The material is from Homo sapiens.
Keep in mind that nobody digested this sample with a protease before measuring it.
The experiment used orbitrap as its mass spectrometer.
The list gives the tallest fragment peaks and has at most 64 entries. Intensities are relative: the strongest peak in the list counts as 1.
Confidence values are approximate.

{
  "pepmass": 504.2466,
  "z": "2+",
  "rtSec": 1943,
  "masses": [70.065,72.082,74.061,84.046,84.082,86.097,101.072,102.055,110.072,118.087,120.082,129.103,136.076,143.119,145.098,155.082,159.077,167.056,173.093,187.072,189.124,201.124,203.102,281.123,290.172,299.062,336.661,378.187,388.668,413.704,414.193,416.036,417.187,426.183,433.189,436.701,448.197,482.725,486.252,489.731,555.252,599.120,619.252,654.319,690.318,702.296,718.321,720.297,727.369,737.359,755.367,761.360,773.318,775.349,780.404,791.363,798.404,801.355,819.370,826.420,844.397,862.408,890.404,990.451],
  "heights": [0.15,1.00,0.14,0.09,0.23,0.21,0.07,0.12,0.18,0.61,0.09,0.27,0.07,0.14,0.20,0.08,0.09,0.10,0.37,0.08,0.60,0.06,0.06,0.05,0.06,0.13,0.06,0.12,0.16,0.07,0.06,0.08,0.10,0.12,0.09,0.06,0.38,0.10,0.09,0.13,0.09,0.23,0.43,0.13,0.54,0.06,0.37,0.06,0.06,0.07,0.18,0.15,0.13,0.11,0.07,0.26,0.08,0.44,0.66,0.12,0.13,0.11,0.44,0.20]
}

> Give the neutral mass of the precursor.
1006.479 Da, the result of (m/z minus 1.00728) times 2.

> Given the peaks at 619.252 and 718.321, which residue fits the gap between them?
Measured gap 99.069 versus residue mass 99.068: a match to valine (V).

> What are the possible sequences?
- GERM(+15.99)EVTAV - near certain

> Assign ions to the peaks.
118.087 → y1
189.124 → y2
290.172 → y3
187.072 → b2
619.252 → b5
718.321 → b6
819.370 → b7
890.404 → b8
555.252 → b5-CH4SO
654.319 → b6-CH4SO
755.367 → b7-CH4SO
801.355 → b7-H2O
436.701 → b8-H2O++
159.077 → a2
862.408 → a8
145.098 → internal TA-CO
155.082 → internal TA-H2O
173.093 → internal TA
201.124 → internal VT
433.189 → internal ERM(+15.99)
72.082 → imm(V)
74.061 → imm(T)
84.046 → imm(E-H2O)
102.055 → imm(E)

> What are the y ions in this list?
y1, y2 and y3.

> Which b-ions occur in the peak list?
b2, b5, b6, b7 and b8.

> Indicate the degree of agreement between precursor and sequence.
Error in ppm: +3.3 (calculated m/z 504.2449).

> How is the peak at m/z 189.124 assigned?
At m/z 189.124 the ion is y2, which denotes the last 2 residues (AV), charge 1+.